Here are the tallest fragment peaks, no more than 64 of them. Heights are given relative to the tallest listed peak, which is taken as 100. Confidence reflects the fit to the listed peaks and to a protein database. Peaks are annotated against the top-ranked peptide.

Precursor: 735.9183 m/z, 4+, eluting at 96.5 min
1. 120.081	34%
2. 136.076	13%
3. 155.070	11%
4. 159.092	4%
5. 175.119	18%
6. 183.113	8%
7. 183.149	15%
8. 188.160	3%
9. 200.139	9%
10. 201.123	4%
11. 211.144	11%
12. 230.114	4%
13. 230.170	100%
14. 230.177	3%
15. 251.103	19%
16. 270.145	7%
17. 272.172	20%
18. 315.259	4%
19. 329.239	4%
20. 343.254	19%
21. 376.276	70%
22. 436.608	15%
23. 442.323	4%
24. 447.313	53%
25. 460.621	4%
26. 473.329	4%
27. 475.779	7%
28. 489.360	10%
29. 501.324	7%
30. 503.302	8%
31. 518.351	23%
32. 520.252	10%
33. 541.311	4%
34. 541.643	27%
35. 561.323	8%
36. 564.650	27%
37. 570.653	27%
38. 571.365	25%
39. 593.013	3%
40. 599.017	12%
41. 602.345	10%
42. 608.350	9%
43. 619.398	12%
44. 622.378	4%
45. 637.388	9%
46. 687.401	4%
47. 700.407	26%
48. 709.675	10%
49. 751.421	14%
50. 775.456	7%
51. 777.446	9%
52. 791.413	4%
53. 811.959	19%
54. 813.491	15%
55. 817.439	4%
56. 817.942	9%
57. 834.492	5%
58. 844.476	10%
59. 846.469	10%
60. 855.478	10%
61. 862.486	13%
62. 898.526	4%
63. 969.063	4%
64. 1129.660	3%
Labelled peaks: 183.11 int SL-H2O, 201.12 int SL, 230.17 intact tag, 329.24 b1+, 376.28 y1+, 436.61 b7+++, 442.32 b2+, 447.31 y2+, 475.78 b6++, 501.32 y3-NH3+, 503.30 b9+++, 518.35 y3+, 541.64 b10+++, 570.65 b11+++, 571.37 b3+, 608.35 b12+++, 619.40 y4+, 700.41 b4+, 811.96 b10++, 813.49 b5+, 846.47 b11-H2O++, 855.48 b11++
Best candidate: (+229.16)-VLEELHK(+229.16)AEDSLLAADETAAK(+229.16) (0.99)
Modifications: a TMT 6/10/11-plex tag on the N-terminus, a TMT 6/10/11-plex tag on K7 and a TMT 6/10/11-plex tag on K21; Calculated mass: 2939.6424 Da; Share of listed intensity explained: 55%; Cleavages seen: 15 of 20; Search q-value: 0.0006; Protein: Tropomyosin 1, alpha (Tpm1, F8WID5)

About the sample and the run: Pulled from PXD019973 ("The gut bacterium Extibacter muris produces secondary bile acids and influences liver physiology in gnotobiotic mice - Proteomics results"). The sample was sourced from Mus musculus. Experimental condition: material: liver. The protease used was trypsin. MS used: Q Exactive HF.